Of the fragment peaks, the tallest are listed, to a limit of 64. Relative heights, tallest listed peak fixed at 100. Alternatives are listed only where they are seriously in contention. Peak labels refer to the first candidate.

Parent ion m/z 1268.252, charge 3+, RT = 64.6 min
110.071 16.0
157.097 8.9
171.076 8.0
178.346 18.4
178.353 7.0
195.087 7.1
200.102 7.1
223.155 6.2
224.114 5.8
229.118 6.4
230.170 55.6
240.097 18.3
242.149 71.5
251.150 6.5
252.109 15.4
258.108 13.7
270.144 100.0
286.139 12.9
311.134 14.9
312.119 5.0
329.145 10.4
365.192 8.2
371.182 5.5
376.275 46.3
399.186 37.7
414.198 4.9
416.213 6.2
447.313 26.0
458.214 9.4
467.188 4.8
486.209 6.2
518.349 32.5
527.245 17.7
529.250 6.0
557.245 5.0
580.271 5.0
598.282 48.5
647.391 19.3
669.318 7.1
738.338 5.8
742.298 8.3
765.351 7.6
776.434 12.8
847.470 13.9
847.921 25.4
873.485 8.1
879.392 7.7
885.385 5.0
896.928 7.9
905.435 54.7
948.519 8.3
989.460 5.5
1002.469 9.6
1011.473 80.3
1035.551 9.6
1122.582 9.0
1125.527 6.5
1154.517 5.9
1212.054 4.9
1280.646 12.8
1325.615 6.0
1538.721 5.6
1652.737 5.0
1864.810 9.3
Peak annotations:
ion	m/z
y1 +K(+229.16)	376.28
y2 +A	447.31
y3 +A	518.35
y4 +E	647.39
y5 +E	776.43
y6 +A	847.47
y7 +T	948.52
y8 +S	1035.55
y9 +S	1122.58
y11 +GT	1280.65
y14^2+ +REE	847.92
y15^2+ +D	905.44
y17^2+ +PD	1011.47
y19^2+ +LD	1125.53
b2 +(+42.01)-AG	171.08
b3 +V	270.14
b4 +E	399.19
b5 +Q	527.25
b6 +A	598.28
b7 +A	669.32
b12	1154.52
y15-17^2+	896.93
y17-18^2+	1002.47
b6-18	580.27
b8-18	738.34
a3	242.15
int GV	157.10
int GH	195.09
int QA	200.10
int HL-28	223.16
int VE	229.12
int EQ-18	240.10
int HL	251.15
int GGH	252.11
int EQ	258.11
int GVE	286.14
int EQA-18	311.13
int EQA	329.15
int HLN	365.19
int GVEQ	414.20
int PDDREE	742.30
immonium H	110.07
intact tag	230.17
Candidate: (+42.01)-AGVEQAASFGGHLNGDLDPDDREEGTSSTAEEAAK(+229.16) (0.99)
Modifications: acetylation on the N-terminus and a TMT 6/10/11-plex tag on K35; Calculated mass: 3801.7405 Da; Backbone bonds with an ion: 21 of 34; Protein: Methionine aminopeptidase 2 (Metap2, O08663); Precursor neutral mass: 3801.734 Da; Order not fixed by the main ion series: A1-G2, S8-H12, L13-D16, L17-D18, P19-D20, R22-E24, G25-T26

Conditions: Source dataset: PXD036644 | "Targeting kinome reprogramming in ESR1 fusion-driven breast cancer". Species listed for the study: Homo sapiens and Mus musculus. Enzyme used for proteolysis: trypsin. MS/MS on LTQ Orbitrap, fragmentation by HCD.